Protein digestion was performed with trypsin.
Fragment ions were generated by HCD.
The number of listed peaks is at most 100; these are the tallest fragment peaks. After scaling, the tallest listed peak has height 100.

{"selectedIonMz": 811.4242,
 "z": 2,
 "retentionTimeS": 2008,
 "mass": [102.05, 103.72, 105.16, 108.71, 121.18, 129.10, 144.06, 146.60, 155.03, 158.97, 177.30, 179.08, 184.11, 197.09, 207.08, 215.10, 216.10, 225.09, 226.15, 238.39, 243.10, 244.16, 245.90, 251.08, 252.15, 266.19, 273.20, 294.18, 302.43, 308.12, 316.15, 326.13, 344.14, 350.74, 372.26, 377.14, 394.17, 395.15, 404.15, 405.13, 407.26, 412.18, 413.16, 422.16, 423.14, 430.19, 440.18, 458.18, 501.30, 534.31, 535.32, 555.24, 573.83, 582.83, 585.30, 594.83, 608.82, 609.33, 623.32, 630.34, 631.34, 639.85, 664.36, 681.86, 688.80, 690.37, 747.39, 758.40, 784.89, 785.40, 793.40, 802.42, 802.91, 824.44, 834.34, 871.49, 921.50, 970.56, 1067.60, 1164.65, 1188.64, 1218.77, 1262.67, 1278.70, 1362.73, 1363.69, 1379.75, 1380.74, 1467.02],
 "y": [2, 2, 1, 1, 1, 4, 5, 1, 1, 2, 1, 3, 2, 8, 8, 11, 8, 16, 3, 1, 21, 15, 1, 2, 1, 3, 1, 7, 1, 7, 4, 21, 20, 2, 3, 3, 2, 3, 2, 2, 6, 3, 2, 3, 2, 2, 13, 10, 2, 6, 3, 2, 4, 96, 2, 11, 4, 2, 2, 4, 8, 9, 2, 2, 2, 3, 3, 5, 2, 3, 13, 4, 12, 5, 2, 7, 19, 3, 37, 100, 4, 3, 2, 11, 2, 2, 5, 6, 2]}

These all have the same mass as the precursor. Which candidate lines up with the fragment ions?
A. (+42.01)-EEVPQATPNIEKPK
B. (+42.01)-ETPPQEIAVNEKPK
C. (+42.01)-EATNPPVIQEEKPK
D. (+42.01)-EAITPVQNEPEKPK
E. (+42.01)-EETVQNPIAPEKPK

C, i.e. (+42.01)-EATNPPVIQEEKPK. How many b and y ions match? 3 for A, 3 for B, 18 for C, 6 for D and 3 for E.

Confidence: 99%
Labelled peaks:
- 244.16: y2
- 372.26: y3
- 501.30: y4
- 630.34: y5
- 758.40: y6
- 871.49: y7
- 1067.60: y9
- 534.31: y9 2+
- 1164.65: y10
- 582.83: y10 2+
- 1278.70: y11
- 639.85: y11 2+
- 1379.75: y12
- 690.37: y12 2+
- 243.10: b2
- 344.14: b3
- 458.18: b4
- 555.24: b5
- 129.10: y1-H2O
- 226.15: y2-H2O
- 573.83: y10-H2O 2+
- 631.34: y11-NH3 2+
- 225.09: b2-H2O
- 326.13: b3-H2O
- 440.18: b4-H2O
- 144.06: a1
- 215.10: a2
- 316.15: a3
- 430.19: a4
- 802.42: prec-H2O 2+
- 802.91: prec-NH3 2+
- 216.10: TN internal
- 294.18: PPV internal
- 407.26: PPVI internal
- 535.32: PPVIQ internal
- 664.36: PPVIQE internal
- 102.05: Imm-E
- 1380.74: y12 M+1